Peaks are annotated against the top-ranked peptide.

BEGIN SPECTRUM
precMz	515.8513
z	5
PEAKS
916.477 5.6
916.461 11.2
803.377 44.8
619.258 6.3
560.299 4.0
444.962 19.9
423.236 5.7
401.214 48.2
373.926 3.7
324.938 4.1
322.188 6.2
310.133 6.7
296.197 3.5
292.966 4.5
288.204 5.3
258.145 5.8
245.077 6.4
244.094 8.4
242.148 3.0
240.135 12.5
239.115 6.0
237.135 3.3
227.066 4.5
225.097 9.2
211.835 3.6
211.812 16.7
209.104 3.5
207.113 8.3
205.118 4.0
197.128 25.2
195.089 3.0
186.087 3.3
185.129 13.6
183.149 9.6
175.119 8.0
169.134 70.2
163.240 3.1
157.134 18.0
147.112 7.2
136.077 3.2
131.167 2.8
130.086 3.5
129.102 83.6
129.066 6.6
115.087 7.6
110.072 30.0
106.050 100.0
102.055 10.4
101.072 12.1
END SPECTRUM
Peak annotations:
106.05: y1
205.12: y2
185.13: b2
322.19: b3
423.24: b4
560.30: b5
803.38: b7
916.46: b8
157.13: a2
296.20: internal PVV
101.07: Q immonium
102.06: E immonium
110.07: H immonium
Best candidate: IAHTHQDLQDEEKEQDEKPVVS
Conf.: 0.90
Modified residues: none; Formula: C108H171N31O42; Calculated monoisotopic mass: 2574.2198 Da; Intensity explained: 38%; Bonds covered: 8 of 21; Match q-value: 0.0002; Taxon: Bacillus subtilis; Observed mass: 2574.220 Da

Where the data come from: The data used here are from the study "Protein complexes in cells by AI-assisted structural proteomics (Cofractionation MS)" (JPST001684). The sample derives from Bacillus subtilis subsp. subtilis str. 168. Conditions of this sample: strain: 168. The peptides come from proteins digested with trypsin. Instrument for these spectra: Q Exactive.